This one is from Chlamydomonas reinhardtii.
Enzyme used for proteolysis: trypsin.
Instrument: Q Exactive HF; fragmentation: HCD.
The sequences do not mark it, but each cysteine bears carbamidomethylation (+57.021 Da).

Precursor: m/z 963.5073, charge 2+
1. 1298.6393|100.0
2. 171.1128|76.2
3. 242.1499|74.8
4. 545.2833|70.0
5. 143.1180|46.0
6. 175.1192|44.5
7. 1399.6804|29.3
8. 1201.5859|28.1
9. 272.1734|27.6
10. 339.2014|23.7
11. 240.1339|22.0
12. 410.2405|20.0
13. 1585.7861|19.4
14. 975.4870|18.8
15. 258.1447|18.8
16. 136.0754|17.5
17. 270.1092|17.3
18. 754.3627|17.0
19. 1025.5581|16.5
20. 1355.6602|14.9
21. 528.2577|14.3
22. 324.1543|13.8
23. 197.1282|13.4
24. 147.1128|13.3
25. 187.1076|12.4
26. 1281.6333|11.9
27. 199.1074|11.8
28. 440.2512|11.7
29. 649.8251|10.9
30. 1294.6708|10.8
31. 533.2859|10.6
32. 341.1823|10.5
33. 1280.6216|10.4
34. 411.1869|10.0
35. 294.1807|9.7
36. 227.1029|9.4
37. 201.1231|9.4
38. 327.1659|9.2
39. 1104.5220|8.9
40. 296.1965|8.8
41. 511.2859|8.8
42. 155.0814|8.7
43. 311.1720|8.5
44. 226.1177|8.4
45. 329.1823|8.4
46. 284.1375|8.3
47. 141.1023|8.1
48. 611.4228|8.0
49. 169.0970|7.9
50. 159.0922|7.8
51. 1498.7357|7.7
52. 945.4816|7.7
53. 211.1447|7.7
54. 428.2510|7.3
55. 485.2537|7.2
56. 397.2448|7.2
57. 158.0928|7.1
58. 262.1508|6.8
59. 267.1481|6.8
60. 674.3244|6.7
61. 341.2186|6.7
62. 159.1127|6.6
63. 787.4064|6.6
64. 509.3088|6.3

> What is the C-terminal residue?
The residue is arginine (R).

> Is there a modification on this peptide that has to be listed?
No.

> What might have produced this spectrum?
GLAVSVTPPESTLEPWSR
Estimated probability: 0.99

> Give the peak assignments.
a2 at 143.12, y1-NH3 at 158.09, immonium W at 159.09, internal-VS-CO at 159.11, internal-VS-H2O at 169.10, b2 at 171.11, y1 at 175.12, internal-VS at 187.11, internal-TP at 199.11, internal-VT at 201.12, internal-PE at 227.10, internal-AVS-H2O at 240.13, b3 at 242.15, internal-AVS at 258.14, y2 at 262.15, internal-PW at 284.14, internal-PPE at 324.15, b4 at 341.22, b5-H2O at 410.24, internal-PPES at 411.19, b5 at 428.25, b6-H2O at 509.31, y4-NH3 at 528.26, y4 at 545.28, y11++ at 649.83, y5 at 674.32, y6 at 787.41, y8 at 975.49, y9 at 1104.52, y10 at 1201.59, y11-H2O at 1280.62, y11-H2O iso1 at 1281.63, y11 at 1298.64, y12 at 1399.68, y14 at 1585.79

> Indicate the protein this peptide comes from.
Deleted in lung and esophageal cancer protein 1 Ig-like domain-containing protein (CHLRE_06g296850v5, A0A2K3DQM4), residues 1537 to 1554.

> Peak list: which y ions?
y1, y2, y4, y5, y6, y8, y9, y10, y11, y12 and y14.

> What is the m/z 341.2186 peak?
At m/z 341.2186 the ion is b4, which denotes the first 4 residues (GLAV), charge 1+.

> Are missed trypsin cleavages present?
No, none.